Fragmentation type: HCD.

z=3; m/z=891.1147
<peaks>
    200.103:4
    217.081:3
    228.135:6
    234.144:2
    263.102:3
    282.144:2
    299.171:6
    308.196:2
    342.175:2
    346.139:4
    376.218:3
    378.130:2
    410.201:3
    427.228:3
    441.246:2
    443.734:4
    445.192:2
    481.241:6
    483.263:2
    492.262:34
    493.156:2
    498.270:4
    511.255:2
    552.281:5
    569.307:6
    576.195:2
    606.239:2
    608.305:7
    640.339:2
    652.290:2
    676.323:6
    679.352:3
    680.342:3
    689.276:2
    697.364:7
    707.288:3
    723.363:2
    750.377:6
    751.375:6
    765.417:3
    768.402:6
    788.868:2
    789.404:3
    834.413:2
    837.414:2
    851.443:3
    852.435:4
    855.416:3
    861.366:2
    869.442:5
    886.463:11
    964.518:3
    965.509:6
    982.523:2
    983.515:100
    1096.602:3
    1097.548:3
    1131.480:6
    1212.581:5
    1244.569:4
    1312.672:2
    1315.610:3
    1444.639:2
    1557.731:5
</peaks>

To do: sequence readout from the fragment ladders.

A neutral mass of 2670.322 Da follows from the precursor at m/z 891.1147 with charge 3+.

The y series is read from the C-terminus and starts from water plus a proton (19.018):
y2 234.144: +215.126 = possibly K + S (order not shown)
y4 376.218: +142.074 = maybe A + A
y? 676.323: +300.105 = possibly H + Y, or N + W (order not shown)
y? 789.404: +113.081 = L/I
y? 886.463: +97.059 = P
y? 983.515: +97.052 = P
y? 1096.602: +113.087 = L/I
y? 1312.672: +216.070 = possibly D + T, or E + S (order not shown)
From the final y ion to the whole peptide (MH+): 1358.66 = a gap, not read here

The b ladder begins at 1.007 (a proton) and is read from the N-terminus:
b2 200.103: +199.096 = possibly A + Q (order not shown)
b3 299.171: +99.068 = V
b4 427.228: +128.057 = Q
b5 498.270: +71.042 = A
b6 569.307: +71.037 = A
b7 697.364: +128.057 = Q
b8 768.402: +71.038 = A
b9 869.442: +101.040 = T
b10 982.523: +113.081 = L/I
b11 1097.548: +115.025 = D
b12 1212.581: +115.033 = D

Given the precursor mass, the b ion at 1212.581 and the y ion at 1312.672 break bonds that are 147.08 apart: F

That gives [gap 199.096]VQAAQATLDDF[gap 216.070]LPPL[gap 300.105][gap 142.074][gap 215.126]; these steps do not settle the rest. Read L as L or I.

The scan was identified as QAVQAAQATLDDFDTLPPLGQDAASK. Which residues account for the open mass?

QA accounts for the 199.096 gap (calc. 199.096).
DT accounts for the 216.070 gap (calc. 216.075).
GQD accounts for the 300.105 gap (calc. 300.107).
AA accounts for the 142.074 gap (calc. 142.074).
SK accounts for the 215.126 gap (calc. 215.127).
The whole peptide comes to 2670.314 Da, against 2670.322 measured.

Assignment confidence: 0.99
Fragment annotation: b2 (200.103), int(DT) (217.081), int(VQ) (228.135), y2 (234.144), int(DF) (263.102), b3-17 (282.144), b3 (299.171), int(LPP) (308.196), int(AAQA) (342.175), y4 (376.218), int(DDF) (378.130), b4-17 (410.201), b4 (427.228), y9^2+ (443.734), int(TLDD) (445.192), b5-17 (481.241), y10-18^2+ (483.263), y10^2+ (492.262), int(DDFD) (493.156), b5 (498.270), b6-17 (552.281), b6 (569.307), int(PPLGQD) (608.305), y7 (676.323), b7-18 (679.352), b7-17 (680.342), b7 (697.364), b8-18 (750.377), b8-17 (751.375), b8 (768.402), y8 (789.404), b9-18 (851.443), b9 (869.442), y9 (886.463), b10-18 (964.518), b10-17 (965.509), b10 (982.523), y10 (983.515), y11 (1096.602), b11 (1097.548), b12 (1212.581), y13 (1312.672), b15-18 (1557.731)